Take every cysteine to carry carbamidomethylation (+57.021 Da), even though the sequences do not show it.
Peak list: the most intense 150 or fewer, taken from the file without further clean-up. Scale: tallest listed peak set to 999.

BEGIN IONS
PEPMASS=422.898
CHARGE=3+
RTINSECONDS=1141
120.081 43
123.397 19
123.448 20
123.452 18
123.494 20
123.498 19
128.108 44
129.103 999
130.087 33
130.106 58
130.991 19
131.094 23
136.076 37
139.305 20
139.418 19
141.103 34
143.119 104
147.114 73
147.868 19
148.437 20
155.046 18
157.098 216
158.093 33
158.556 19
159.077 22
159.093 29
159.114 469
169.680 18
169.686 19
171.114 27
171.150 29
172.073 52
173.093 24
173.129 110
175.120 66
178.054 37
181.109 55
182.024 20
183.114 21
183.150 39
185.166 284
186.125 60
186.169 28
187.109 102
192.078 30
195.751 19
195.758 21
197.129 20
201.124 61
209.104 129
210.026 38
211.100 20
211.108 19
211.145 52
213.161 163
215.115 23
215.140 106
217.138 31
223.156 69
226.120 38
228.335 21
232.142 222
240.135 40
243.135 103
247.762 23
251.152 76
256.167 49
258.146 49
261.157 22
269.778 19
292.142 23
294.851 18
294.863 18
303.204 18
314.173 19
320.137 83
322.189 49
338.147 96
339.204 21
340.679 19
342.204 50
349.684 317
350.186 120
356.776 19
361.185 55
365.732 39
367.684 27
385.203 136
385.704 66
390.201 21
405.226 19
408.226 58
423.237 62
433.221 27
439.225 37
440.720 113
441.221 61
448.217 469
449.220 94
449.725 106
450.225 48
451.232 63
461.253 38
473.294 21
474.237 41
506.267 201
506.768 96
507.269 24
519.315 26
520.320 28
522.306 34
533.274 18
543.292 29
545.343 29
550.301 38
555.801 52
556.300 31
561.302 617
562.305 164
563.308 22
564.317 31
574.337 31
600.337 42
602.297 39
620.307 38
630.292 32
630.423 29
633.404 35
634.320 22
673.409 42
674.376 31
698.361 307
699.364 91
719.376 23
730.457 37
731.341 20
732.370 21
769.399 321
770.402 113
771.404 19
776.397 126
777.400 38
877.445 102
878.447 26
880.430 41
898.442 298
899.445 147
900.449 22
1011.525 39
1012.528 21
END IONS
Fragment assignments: 175.120 y1 +R, 232.142 y2 +G, 361.185 y3 +E, 448.217 y4 +S, 561.302 y5 +L, 698.361 y6 +H, 349.684 y6(2+), 769.399 y7 +A, 385.203 y7(2+), 898.442 y8 +E, 449.725 y8(2+), 1011.525 y9 +L, 506.267 y9(2+), 555.801 y10(2+) +V, 157.098 b2 +GV, 256.167 b3 +V, 158.093 y1-NH3, 215.115 y2-NH3, 543.292 y5-H2O, 340.679 y6-H2O(2+), 880.430 y8-H2O, 440.720 y8-H2O(2+), 129.103 a2, 173.129 internal LS-CO, 181.109 internal AH-CO, 183.114 internal LS-H2O, 185.166 internal VL-CO, 201.124 internal LS, 209.104 internal AH, 213.161 internal VL, 215.140 internal LE-CO, 223.156 internal HL-CO, 243.135 internal LE, 251.152 internal HL, 314.173 internal LEA, 320.137 internal EAH-H2O, 322.189 internal AHL, 338.147 internal EAH, 342.204 internal VLE, 451.232 internal LEAH, 130.106 a2 iso1, 186.169 internal VL-CO iso1, 350.186 y6(2+) iso1, 385.704 y7(2+) iso1, 441.221 y8-H2O(2+) iso1, 449.220 y4 iso1, 450.225 y8(2+) iso1, 506.768 y9(2+) iso1, 507.269 y9(2+) iso2, 556.300 y10(2+) iso1, 562.305 y5 iso1, 563.308 y5 iso2, 699.364 y6 iso1, 770.402 y7 iso1, 771.404 y7 iso2, 899.445 y8 iso1, 900.449 y8 iso2, 1012.528 y9 iso1
Interpretation: GVVLEAHLSEGR (high)
Chemical formula: C54H91N17O18
Matched intensity: 68%
Bonds covered: 10 of 11
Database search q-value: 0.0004
Organism: Kuenenia stuttgartiensis
Residues the ladder does not order: G1-V2

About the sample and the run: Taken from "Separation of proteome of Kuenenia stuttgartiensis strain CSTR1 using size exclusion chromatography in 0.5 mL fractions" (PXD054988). The sample was taken from Candidatus Kuenenia stuttgartensis. Recorded for this sample: run type: fraction series; strain: CSTR1; material: cell extract; extract: size exclusion fraction F18 (0.5 mL); fraction: F18. Protease used: trypsin. The peptide ions were fragmented by HCD; the mass spectrometer was Orbitrap Fusion.